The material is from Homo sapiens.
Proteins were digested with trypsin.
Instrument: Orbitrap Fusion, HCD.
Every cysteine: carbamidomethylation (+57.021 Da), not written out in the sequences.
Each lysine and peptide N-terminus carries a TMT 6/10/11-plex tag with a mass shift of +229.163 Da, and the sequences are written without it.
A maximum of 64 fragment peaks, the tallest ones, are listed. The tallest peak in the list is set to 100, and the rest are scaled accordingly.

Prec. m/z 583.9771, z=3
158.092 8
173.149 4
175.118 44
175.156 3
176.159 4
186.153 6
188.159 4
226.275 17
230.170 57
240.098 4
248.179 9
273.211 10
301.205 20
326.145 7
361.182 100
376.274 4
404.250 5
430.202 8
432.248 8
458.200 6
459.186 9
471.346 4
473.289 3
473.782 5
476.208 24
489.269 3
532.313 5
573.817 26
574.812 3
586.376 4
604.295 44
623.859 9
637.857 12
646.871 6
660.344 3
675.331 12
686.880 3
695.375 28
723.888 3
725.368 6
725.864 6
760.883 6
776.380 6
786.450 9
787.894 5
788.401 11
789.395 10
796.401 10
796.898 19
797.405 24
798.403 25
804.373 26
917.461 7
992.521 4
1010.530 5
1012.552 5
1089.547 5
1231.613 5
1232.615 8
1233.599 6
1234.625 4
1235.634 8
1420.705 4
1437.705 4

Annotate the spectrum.
- 175.12: y(1)+
- 361.18: y(3)+
- 476.21: y(4)+
- 473.78: y(6)++
- 573.82: y(8)++
- 725.37: y(11)++
- 301.21: b(1)+
- 432.25: b(2)+
- 489.27: b(3)+
- 604.30: b(4)+
- 675.33: b(5)+
- 804.37: b(6)+
- 917.46: b(7)+
- 637.86: b(8)++
- 695.38: b(9)++
- 723.89: b(10)++
- 788.40: b(11)++
- 158.09: y(1)-NH3+
- 458.20: y(4)-H2O+
- 459.19: y(4)-NH3+
- 273.21: a(1)+
- 404.25: a(2)+
- 776.38: a(6)+
- 471.35: internal IK
- 473.29: internal KD
- 586.38: internal IKD
- 230.17: whole tag
- 725.86: y(11)++ isotope

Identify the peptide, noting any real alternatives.
AMGDAEIKDGER - almost certain

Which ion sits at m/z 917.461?
mz=917.461; ion=b(7)+; description=the first 7 residues (AMGDAEI), charge 1+

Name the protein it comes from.
Coatomer subunit beta' (COPB2, P35606), residues 329 to 340.

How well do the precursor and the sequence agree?
-2.2 ppm, based on a calculated m/z of 583.9784.

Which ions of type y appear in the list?
y1, y3, y4, y6, y8 and y11.